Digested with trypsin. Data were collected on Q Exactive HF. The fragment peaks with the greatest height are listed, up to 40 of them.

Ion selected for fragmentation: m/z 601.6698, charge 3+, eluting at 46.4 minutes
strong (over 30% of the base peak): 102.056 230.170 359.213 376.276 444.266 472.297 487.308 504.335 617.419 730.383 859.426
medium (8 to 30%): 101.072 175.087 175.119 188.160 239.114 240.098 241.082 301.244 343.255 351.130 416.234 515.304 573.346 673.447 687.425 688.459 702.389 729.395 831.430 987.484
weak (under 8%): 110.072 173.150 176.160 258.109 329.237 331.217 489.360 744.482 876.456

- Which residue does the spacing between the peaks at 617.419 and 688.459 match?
  The match is alanine (A): gap 71.040, residue mass 71.037.

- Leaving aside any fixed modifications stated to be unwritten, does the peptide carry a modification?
  Yes. Modification entry: a TMT 6/10/11-plex tag on the N-terminus, deamidation on Q1 and a TMT 6/10/11-plex tag on K11.

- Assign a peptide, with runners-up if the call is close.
  * [TMT6plex]-Q[Deamidated]LEEEQQALQK[TMT6plex] | 0.99

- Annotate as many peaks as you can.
  101.07 immonium Q, 102.06 immonium E, 230.17 tag ion, 240.10 EQ-H2O internal, 258.11 EQ internal, 331.22 a1, 359.21 b1, 376.28 y1, 472.30 b2, 487.31 y2-NH3, 504.34 y2, 573.35 a3, 617.42 y3, 688.46 y4, 702.39 a4, 730.38 b4, 831.43 a5, 859.43 b5, 987.48 b6